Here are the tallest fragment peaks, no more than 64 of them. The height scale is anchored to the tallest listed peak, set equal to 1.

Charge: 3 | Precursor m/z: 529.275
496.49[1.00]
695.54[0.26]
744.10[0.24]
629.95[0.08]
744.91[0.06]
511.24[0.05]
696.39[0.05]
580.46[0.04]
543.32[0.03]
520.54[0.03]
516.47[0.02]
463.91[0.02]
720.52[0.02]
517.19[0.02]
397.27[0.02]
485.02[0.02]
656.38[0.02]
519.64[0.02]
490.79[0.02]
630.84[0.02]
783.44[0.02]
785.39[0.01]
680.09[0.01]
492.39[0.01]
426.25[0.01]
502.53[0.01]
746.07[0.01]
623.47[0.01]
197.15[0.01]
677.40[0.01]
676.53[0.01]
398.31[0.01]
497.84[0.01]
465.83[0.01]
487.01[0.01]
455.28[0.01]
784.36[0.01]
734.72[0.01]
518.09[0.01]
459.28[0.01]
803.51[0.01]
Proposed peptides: {"VPMVEINFLC(cam)VHK": "99%"}
Modifications: carbamidomethylation on C10; Chemical formula: C72H116N18O18S2; Theoretical neutral mass: 1584.8156 Da; Bonds covered: 6 of 12; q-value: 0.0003; Source protein: Glycylpeptide N-tetradecanoyltransferase (CHLRE_06g251100v5, A0A2K3DM01); Protein positions: 139-151; Protein's organism: Chlamydomonas reinhardtii
Assignments: 543.32 -> y4; 580.46 -> y9++; 629.95 -> y10++; 695.54 -> y11++; 744.10 -> y12++; 496.49 -> y12+++; 720.52 -> b12++

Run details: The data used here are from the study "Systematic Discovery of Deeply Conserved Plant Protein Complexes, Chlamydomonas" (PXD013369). Material from Chlamydomonas reinhardtii was analysed. The sample: run type: fraction series; strain: UTEX 2337 (cell wall-less); material: whole cells; extract: nuclear extract (CelLytic PN kit); method: size exclusion fractionation (BioSep-SEC-s4000), Orbitrap Fusion; fraction: 34. The protease used was trypsin. The fragment scans are low resolution (about ±0.5 m/z).